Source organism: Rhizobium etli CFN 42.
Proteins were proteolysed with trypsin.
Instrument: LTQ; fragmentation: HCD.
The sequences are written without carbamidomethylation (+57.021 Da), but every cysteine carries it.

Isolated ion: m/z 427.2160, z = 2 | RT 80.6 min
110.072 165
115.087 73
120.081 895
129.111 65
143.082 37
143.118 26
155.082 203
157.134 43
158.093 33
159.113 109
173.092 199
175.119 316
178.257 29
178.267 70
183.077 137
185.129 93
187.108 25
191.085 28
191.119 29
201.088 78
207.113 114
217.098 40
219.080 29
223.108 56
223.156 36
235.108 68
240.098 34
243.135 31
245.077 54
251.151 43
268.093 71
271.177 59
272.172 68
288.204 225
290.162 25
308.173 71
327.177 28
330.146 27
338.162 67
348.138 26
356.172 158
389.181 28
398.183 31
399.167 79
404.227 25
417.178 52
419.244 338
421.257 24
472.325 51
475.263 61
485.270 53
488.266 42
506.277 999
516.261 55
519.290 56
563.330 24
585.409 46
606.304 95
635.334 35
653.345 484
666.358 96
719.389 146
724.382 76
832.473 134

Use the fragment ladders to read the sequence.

At charge 2+, a precursor m/z of 427.2160 gives a neutral mass of 852.417 Da.

y series | from C-terminus | start H2O + H+ (19.018):
y1 175.119: +156.101 = R
y2 288.204: +113.085 = L/I
y3 419.244: +131.040 = M
y4 506.277: +87.033 = S
y5 653.345: +147.068 = F
y6 724.382: +71.037 = A
Delta (MH+ - last y): 129.04 = E

The sequence assigned to this spectrum is EAFSMIR, and its computed mass is 852.416 Da. Note that the steps do not separate L from I.

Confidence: 99%
Peak assignments: 506.277 y4; 120.081 Imm-F; 653.345 y5; 419.244 y3; 175.119 y1; 288.204 y2; 173.092 a2; 183.077 b2-H2O; 207.113 int. FS-CO; 201.088 b2; 724.382 y6; 235.108 int. FS; 271.177 y2-NH3; 417.178 b4-H2O; 488.266 y4-H2O; 217.098 int. FS-H2O; 635.334 y5-H2O; 158.093 y1-NH3; 219.080 int. SM; 191.085 int. SM-CO; 327.177 y5++; 330.146 b3-H2O